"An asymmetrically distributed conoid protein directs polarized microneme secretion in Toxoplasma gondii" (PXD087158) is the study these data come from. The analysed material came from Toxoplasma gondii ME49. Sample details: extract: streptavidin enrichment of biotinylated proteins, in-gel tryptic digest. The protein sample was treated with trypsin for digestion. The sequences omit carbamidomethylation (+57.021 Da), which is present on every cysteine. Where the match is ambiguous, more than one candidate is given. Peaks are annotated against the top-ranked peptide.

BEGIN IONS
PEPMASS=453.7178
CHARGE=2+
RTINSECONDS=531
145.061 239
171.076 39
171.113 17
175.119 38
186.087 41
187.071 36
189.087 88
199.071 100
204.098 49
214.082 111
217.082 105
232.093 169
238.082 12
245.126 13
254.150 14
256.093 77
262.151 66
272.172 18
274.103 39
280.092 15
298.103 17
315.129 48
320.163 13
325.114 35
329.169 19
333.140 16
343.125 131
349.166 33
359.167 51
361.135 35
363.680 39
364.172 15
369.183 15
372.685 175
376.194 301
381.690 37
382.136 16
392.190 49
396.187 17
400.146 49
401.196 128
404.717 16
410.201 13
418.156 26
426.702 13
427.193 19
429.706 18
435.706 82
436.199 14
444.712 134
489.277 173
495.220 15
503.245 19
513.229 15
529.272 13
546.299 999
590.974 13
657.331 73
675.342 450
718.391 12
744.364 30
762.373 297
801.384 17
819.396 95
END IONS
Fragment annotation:
175.12  y1 +R
262.15  y2 +S
376.19  y3 +N
489.28  y4 +I
546.30  y5 +G
675.34  y6 +E
762.37  y7 +S
381.69  y7++
819.40  y8 +G
410.20  y8++
145.06  b2 +SG
232.09  b3 +S
361.14  b4 +E
418.16  b5 +G
245.13  y2-NH3
359.17  y3-NH3
529.27  y5-NH3
657.33  y6-H2O
329.17  y6-H2O++
744.36  y7-H2O
372.69  y7-H2O++
801.38  y8-H2O
401.20  y8-H2O++
214.08  b3-H2O
343.13  b4-H2O
400.15  b5-H2O
513.23  b6-H2O
204.10  a3
333.14  a4
444.71  prec-H2O++
171.11  int GI
187.07  int EG
189.09  int SE-CO
199.07  int SE-H2O
217.08  int SE
256.09  int GSE-H2O
274.10  int GSE
Proposed peptides:
- SGSEGINSR	firm, 99%
Elemental formula: C34H59N13O16 | Monoisotopic mass: 905.4203 Da | Mass error: +0.9 ppm | Share of listed intensity explained: 87% | Bond coverage: 8 of 8 | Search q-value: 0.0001 | Protein match: Ribosomal protein RPL30 (RPL30, A0A125YGX9) | Protein positions: 8-16